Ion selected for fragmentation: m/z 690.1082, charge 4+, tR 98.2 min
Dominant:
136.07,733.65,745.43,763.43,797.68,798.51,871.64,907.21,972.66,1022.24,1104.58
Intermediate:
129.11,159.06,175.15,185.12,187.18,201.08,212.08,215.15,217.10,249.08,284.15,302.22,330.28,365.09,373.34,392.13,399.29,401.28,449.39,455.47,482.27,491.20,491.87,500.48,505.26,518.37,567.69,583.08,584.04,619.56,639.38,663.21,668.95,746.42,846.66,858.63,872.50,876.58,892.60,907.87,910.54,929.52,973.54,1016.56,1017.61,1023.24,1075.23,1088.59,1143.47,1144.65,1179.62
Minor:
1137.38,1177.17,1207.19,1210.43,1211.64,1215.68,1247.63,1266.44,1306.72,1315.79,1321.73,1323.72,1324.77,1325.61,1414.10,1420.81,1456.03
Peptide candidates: {"STLVAGSVVMAFEEVCPDRIDLIHR": "very strong"}
Modifications: none | Explained intensity: 35% | Cleavages seen: 12 of 24 | Protein's organism: Mus musculus | Neutral mass: 2756.404 Da | Order not fixed by the main ion series: S1-L3, G6-V8, C16-H24
Explained peaks: [(175.15, "y1+"), (619.56, "y10++"), (668.95, "y11++"), (733.65, "y12++"), (797.68, "y13++"), (871.64, "y14++"), (907.21, "y15++"), (972.66, "y16++"), (1022.24, "y17++"), (1143.47, "y20++"), (302.22, "b3+"), (401.28, "b4+"), (1016.56, "b11+"), (284.15, "b3-H2O+"), (373.34, "a4+"), (1017.61, "b11+ M+1")]

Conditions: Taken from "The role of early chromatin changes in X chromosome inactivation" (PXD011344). The sample was prepared from Mus musculus. Sample conditions: strain: TX1072 female embryonic stem cell line or derived clone; material: embryonic stem cell nuclear extract; extract: anti-FLAG immunoprecipitation, on-bead digest. Protease for the digest: trypsin. Note that the data were acquired on Orbitrap Fusion with HCD fragmentation. Fragments were measured at unit resolution, so match them within 0.5 m/z.